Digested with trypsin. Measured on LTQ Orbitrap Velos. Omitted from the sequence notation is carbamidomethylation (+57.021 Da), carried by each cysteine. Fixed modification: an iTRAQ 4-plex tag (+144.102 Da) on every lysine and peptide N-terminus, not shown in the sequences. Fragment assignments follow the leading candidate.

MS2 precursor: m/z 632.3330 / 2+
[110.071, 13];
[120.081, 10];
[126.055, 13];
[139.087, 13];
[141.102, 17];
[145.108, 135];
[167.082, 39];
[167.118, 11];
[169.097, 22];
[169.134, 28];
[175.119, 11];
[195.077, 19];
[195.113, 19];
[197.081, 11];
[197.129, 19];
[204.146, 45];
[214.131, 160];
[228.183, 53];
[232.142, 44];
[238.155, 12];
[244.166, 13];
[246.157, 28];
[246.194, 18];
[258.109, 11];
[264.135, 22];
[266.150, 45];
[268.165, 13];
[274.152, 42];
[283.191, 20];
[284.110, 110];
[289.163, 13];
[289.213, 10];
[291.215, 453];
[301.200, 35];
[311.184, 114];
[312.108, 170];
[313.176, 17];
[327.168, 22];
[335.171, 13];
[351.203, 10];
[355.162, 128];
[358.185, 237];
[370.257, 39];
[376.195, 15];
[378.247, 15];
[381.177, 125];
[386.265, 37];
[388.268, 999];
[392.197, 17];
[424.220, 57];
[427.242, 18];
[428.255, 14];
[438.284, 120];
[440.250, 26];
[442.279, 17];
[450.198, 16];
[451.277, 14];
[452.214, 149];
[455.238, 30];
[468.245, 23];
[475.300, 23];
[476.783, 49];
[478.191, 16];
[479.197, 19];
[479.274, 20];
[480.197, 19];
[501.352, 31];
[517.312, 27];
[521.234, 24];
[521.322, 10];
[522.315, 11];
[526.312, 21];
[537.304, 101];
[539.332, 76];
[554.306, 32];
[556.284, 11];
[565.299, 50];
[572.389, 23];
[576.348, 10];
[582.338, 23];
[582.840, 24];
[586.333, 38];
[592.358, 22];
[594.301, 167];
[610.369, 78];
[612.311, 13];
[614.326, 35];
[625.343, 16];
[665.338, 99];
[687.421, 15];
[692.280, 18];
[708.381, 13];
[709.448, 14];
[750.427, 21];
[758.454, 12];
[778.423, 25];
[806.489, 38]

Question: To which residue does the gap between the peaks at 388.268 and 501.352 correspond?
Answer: The two peaks differ by 113.084; this matches leucine or isoleucine (L/I), residue mass 113.084.

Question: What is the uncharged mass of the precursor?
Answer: Evaluating 2 × (m/z − 1.00728) gives 1262.651 Da.

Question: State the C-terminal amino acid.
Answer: K, that is, lysine.

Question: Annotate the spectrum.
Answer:
291.215: y1+ +K
388.268: y2+ +P
501.352: y3+ +I
572.389: y4+ +A
687.421: y5+ +D
758.454: y6+ +A
428.255: y7++ +P
476.783: y8++ +P
312.108: b1+ +S(ph)
692.280: b5+
370.257: y2-H2O+
311.184: b2-H3PO4+
479.274: b4-H3PO4+
594.301: b5-H3PO4+
665.338: b6-H3PO4+
778.423: b7-H3PO4+
284.110: a1+
141.102: internal-PA-CO
167.118: internal-PP-CO
169.097: internal-PA
195.113: internal-PP
258.109: internal-ADA
266.150: internal-PPA
355.162: internal-PADA
381.177: internal-PPAD
452.214: internal-PPADA
468.245: internal-PADAI
565.299: internal-PPADAI
145.108: cleaved tag

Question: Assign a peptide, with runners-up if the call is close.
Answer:
* S(ph)PPADAIPK | 99%